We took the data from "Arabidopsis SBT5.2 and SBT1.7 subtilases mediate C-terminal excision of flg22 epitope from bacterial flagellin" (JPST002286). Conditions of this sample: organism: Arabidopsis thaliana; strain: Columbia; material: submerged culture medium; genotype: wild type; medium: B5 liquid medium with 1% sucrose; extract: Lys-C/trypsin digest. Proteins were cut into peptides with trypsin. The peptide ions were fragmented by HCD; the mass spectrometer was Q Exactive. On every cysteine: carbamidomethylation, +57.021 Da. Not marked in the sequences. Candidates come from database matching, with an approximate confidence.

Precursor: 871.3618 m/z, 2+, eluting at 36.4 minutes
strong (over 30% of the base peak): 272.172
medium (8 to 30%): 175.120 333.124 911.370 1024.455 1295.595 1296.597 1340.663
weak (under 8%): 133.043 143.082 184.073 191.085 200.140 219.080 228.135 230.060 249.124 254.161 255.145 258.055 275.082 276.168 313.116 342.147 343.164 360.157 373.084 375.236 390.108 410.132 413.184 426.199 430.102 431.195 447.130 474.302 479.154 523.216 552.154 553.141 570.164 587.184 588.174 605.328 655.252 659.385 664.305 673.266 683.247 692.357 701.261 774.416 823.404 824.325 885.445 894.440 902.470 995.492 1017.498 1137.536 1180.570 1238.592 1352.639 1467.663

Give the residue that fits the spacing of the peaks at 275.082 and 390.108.
Subtraction gives 115.026, which matches the residue mass of asparagine (N) with deamidation (115.027).

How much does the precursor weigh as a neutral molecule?
Multiplying (m/z − 1.00728) by 2 gives a neutral mass of 1740.709 Da.

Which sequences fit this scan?
CNN[Deamidated]GGTIISCNYDPR, 99%

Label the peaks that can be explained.
133.043 = a1 | 175.120 = y1 | 254.161 = y2-H2O | 255.145 = y2-NH3 | 258.055 = b2-NH3 | 272.172 = y2 | 275.082 = b2 | 373.084 = b3-NH3 | 390.108 = b3 | 430.102 = b4-NH3 | 447.130 = b4 | 587.184 = b6-H2O | 588.174 = b6-NH3 | 664.305 = y5 | 701.261 = b7-NH3 | 911.370 = y7 | 1024.455 = y8 | 1137.536 = y9 | 1238.592 = y10 | 1295.595 = y11 | 1296.597 = y11 M+1 | 1352.639 = y12 | 1467.663 = y13

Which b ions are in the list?
b2, b3 and b4.